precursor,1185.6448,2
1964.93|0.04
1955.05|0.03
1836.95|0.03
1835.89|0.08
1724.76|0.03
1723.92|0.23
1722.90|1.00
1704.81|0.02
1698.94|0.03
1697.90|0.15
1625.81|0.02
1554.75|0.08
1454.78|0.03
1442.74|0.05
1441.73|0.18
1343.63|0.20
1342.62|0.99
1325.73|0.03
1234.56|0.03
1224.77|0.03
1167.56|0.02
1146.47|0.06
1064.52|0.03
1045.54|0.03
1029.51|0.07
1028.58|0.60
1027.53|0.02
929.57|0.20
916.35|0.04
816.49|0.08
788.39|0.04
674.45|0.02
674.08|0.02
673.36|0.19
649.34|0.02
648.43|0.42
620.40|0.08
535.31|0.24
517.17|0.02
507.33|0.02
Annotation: y7 at 673.36 | y8 +D at 788.39 | y9 +Q at 916.35 | y10 +E at 1045.54 | y11 +T at 1146.47 | y13 +PV at 1342.62 | y14 +V at 1441.73 | y15 +L at 1554.75 | y16 +A at 1625.81 | y17 +P at 1722.90 | y18 +I at 1835.89 | y19 +E at 1964.93 | b2 +[TMTpro]-TE at 535.31 | b3 +I at 648.43 | b5 +PA at 816.49 | b6 +L at 929.57 | b7 +V at 1028.58 | b9 +PV at 1224.77 | b10 +T at 1325.73 | b11 +E at 1454.78 | b13 +QD at 1697.90 | b16 +GAE at 1955.05 | y10-18 at 1027.53 | y17-18 at 1704.81 | a2 at 507.33 | a3 at 620.40 | b3 iso1 at 649.34 | b7 iso1 at 1029.51 | y13 iso1 at 1343.63 | y14 iso1 at 1442.74 | b13 iso1 at 1698.94 | y17 iso1 at 1723.92 | y18 iso1 at 1836.95
Possible sequences:
  [TMTpro]-TEIPALVPVTEQDGAELAGR (very high)
Formula: C97[13C]7H173N25[15N]2O35
Mass error: -0.5 ppm
Share of listed intensity explained: 97%
Bond coverage: 13 of 19
From protein: Oligopeptide transport system permease protein OppB (KY5_5214, A0A291QF49)
Location: 321-340
Neutral mass: 2369.275 Da
Order taken from the database: P8-V9, G14-E16, L17-R20

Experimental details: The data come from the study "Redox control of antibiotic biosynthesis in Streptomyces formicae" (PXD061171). The biological material was derived from Streptomyces formicae. Sample details: material: whole-cell biomass; medium: SFM agar; time: 5 days growth. The peptides come from proteins digested with trypsin. Fragmentation: CID; instrument: Orbitrap Eclipse. Low-resolution MS/MS; allow 0.5 m/z on fragment masses.